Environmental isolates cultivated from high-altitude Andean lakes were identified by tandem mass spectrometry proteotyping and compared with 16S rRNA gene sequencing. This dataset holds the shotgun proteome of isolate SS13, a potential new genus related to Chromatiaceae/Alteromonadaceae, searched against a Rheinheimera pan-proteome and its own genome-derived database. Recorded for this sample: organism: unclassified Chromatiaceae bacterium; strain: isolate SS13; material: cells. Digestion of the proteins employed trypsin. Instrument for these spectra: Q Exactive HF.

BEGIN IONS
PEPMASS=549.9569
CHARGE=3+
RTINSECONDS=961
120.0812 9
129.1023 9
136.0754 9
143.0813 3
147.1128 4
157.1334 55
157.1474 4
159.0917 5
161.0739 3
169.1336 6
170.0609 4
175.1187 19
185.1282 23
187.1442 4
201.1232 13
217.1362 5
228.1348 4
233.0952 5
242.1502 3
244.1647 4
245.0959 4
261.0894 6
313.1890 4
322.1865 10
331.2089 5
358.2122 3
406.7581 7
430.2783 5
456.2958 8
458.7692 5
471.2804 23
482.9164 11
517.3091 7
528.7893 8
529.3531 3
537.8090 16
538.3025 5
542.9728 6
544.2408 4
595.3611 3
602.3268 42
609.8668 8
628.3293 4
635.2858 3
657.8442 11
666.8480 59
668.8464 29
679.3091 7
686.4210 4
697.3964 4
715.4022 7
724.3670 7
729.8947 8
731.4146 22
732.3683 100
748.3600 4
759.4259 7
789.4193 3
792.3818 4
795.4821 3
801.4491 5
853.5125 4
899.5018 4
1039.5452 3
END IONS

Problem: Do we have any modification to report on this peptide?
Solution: No, none.

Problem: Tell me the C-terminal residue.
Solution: Arginine, symbol R.

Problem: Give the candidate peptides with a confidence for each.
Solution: ALMEFDESLRPALR
Confidence in the match: 99%

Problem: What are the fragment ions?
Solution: 732.37: y12 2+, 666.85: y11 2+, 157.13: a2, 602.33: y10 2+, 185.13: b2, 471.28: y8 2+, 175.12: y1, 201.12: int(SL), 657.84: y11-H2O 2+, 120.08: imm F, 528.79: y9 2+, 456.30: y4, 406.76: y7 2+, 261.09: int(ME), 233.10: int(ME-CO), 1039.55: y9-NH3, 595.36: y5-NH3, 795.48: y7-NH3

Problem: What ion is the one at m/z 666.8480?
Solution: The ion at m/z 666.8480 is y11 2+, corresponding to the last 11 residues (EFDESLRPALR), charge 2+.

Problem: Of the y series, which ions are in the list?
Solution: y1, y4, y7, y8, y9, y10, y11 and y12.